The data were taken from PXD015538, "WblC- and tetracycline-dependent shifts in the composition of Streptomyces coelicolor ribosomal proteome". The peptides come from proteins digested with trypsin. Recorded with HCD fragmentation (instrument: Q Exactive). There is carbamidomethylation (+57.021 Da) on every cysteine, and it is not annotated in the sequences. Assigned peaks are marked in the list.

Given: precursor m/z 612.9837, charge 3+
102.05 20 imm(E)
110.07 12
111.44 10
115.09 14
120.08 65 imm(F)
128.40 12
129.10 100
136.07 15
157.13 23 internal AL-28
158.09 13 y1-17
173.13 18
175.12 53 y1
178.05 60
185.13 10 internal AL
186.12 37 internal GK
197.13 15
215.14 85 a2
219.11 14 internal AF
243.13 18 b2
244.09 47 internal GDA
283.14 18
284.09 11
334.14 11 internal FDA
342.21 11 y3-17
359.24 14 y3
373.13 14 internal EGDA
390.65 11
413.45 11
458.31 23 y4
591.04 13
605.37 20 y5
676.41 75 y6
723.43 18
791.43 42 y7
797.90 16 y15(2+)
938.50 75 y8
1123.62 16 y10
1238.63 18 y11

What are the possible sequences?
LEGDALDGKFDAFVLAR 99%

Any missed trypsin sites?
The missed-cleavage count is 1, with no cut after K9.